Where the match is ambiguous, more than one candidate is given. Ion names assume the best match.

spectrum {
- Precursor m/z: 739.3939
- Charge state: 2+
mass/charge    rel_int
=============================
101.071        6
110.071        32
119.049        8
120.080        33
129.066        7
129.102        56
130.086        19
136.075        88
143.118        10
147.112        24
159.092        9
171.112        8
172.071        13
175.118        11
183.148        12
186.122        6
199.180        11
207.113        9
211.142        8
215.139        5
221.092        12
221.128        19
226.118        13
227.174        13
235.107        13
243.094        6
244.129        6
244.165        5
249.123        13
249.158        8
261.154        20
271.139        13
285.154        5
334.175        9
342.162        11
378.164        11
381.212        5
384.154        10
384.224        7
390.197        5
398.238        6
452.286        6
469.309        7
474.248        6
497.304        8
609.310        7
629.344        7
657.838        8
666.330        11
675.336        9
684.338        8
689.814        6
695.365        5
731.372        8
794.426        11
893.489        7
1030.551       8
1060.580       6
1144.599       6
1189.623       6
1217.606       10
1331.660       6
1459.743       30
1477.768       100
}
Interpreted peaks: y1 = 147.11 | y2 = 261.15 | y6 = 695.37 | y7 = 794.43 | y8 = 893.49 | y9 = 1030.55 | y10 = 1144.60 | y11++ = 629.34 | b2 = 221.09 | b3 = 334.18 | b6 = 684.34 | b11 = 1217.61 | b11++ = 609.31 | b12 = 1331.66 | b12++ = 666.33 | y1-H2O = 129.10 | y1-NH3 = 130.09 | y2-NH3 = 244.13 | b12-NH3++ = 657.84 | a11 = 1189.62 | p = 1477.77 | GLN internal = 285.15 | imm H = 110.07 | imm Y = 136.08
What it could be:
1) YGLNHVVGLIENK with a sodium ion in place of a proton (+21.982 Da) (unlocalised)	0.90

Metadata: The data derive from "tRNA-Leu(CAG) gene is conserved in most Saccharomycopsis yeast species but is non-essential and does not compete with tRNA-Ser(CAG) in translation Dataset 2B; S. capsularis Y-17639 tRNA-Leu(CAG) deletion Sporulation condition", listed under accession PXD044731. In terms of species, the sample is from Saccharomycopsis capsularis. Sample conditions: strain: NRRL Y-17639; genotype: tRNA-Leu(CAG) deletion; material: cells; treatment: sporulation condition; medium: YM agar; time: 24 days at 25 °C. Proteolysis: trypsin. MS instrument: Q Exactive. Charge deconvolution was applied to those fragments whose charge was readable.